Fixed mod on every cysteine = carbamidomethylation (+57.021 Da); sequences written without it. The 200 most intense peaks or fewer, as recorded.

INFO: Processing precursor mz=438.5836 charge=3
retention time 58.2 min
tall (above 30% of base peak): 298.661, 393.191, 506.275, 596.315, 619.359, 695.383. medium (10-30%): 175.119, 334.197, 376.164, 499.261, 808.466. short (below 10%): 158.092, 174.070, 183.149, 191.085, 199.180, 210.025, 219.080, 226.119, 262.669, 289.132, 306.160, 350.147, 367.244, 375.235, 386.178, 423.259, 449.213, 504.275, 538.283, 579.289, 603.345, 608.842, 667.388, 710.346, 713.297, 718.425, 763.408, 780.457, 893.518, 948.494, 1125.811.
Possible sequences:
1. PLRNDVLISMR (confidence 99%)
Modified residues: none
Formula: C56H100N18O16S
Calculated monoisotopic mass: 1312.7285 Da
Precursor mass error: +0.3 ppm
Backbone bonds with an ion: 8 of 10
Measured neutral mass: 1312.729 Da
Assigned peaks:
mz,ion
298.66,b5^2+
596.32,b5
506.28,y4
393.19,y3
695.38,b6
619.36,y5
175.12,y1
499.26,internal LRND
376.16,y3-17
808.47,b7
608.84,y10^2+
386.18,internal RND
289.13,y2-17
191.09,internal SM-28
183.15,a2
158.09,y1-17
579.29,b5-17
306.16,y2
219.08,internal SM
667.39,a6
718.43,y6
367.24,b3

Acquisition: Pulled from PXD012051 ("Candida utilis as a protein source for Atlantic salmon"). The biological material was derived from Salmo salar. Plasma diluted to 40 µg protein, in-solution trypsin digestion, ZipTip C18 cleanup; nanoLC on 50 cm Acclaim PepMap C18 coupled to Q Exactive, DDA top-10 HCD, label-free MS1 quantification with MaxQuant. Sample conditions: material: blood plasma. Proteolysis was carried out with trypsin. What were the spectra measured on? Q Exactive.